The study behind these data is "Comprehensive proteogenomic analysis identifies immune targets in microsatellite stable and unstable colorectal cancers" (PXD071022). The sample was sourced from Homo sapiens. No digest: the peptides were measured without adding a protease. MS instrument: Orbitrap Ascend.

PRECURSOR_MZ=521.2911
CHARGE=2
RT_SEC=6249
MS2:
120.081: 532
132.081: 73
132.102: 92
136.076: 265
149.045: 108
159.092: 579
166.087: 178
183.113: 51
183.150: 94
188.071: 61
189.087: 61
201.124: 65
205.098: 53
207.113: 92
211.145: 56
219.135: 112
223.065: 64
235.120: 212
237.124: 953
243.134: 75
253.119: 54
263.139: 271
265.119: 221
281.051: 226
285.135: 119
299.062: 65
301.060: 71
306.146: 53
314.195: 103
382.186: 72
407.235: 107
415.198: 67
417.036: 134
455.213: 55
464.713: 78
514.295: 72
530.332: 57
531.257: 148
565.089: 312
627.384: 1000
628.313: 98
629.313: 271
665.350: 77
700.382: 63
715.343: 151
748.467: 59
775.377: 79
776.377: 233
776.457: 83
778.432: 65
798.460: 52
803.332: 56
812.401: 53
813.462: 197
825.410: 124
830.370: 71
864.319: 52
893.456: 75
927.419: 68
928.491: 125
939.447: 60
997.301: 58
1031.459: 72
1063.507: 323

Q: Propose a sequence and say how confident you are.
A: LDWPIERL [99%]

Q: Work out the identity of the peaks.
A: {"627.384": "y(5)", "159.092": "imm. W", "813.462": "y(6)", "928.491": "y(7)", "407.235": "y(6)²⁺", "314.195": "y(5)²⁺", "132.102": "y(1)", "893.456": "b(7)-NH3", "415.198": "b(3)", "201.124": "a(2)", "530.332": "y(4)"}

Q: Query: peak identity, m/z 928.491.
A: It is y(7) at m/z 928.491: the last 7 residues (DWPIERL), charge 1+.

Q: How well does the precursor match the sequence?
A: Against the calculated m/z of 521.2900, the error is +2.1 ppm.

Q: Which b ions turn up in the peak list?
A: b3.